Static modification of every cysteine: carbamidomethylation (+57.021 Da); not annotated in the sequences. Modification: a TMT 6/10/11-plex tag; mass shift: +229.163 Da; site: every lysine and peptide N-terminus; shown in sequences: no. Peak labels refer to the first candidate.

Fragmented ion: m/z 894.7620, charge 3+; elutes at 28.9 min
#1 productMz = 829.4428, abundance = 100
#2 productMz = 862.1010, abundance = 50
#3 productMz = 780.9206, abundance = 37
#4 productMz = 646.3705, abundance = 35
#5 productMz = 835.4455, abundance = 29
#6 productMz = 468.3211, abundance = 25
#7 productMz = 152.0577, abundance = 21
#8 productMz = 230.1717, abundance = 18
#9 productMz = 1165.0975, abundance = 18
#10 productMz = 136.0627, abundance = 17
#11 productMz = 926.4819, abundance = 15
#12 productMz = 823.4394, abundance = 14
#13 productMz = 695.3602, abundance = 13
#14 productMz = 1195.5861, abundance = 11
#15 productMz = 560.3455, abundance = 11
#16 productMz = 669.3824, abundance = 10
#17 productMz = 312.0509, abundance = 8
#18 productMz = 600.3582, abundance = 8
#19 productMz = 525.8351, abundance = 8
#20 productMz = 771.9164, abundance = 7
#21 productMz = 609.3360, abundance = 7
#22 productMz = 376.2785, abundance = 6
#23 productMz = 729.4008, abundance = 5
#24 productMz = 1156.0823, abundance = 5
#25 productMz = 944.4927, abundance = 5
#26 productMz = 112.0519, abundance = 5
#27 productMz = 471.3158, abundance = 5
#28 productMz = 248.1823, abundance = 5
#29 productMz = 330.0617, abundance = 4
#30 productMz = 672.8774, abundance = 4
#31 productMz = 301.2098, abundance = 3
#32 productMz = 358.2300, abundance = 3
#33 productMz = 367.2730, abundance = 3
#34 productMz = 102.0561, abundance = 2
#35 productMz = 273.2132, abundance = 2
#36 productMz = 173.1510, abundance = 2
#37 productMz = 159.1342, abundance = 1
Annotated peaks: 862.1010 precursor-H3PO4+++, 780.9206 y11-H3PO4++, 646.3705 y8-H3PO4++, 468.3211 y4++, 230.1717 tag ion, 926.4819 b8-H3PO4, 695.3602 y8++, 1195.5861 b11-H3PO4, 560.3455 y6-H3PO4++, 669.3824 b5-H3PO4, 600.3582 b4, 525.8351 y5++, 609.3360 y6++, 376.2785 y1, 471.3158 b3, 301.2098 b1, 358.2300 b2, 367.2730 y2++, 102.0561 imm. E, 273.2132 a1
Match: AGLES(+79.97)GAEPGDGDS(+79.97)DTTKK
Est. probability: 95%
Next best: none found
Mods: phosphorylation on S5 and phosphorylation on S14 | Chemical formula: C97[13C]12H181N24[15N]3O46P2 | Calculated mass: 2681.2443 Da | Matched intensity: 52% | Backbone bonds with an ion: 10 of 18 | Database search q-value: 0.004 | Protein match: H/ACA ribonucleoprotein complex subunit DKC1 (DKC1, O60832) | Position in protein: 481-499 | Order not shown by the fragments: S5-D11, G12-D13

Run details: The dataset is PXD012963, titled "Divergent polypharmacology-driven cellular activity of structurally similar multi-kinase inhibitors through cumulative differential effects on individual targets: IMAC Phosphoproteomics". Sample species: Homo sapiens. Experimental condition: strain: NCI-H1155; material: cells; health: lung cancer cell line; dose: 1 µM; time: 3 h; extract: IMAC phosphopeptide enrichment; tmt channels: DMSO vehicle, foretinib, cabozantinib (duplicates each). Protease: trypsin. Instrument | Q Exactive.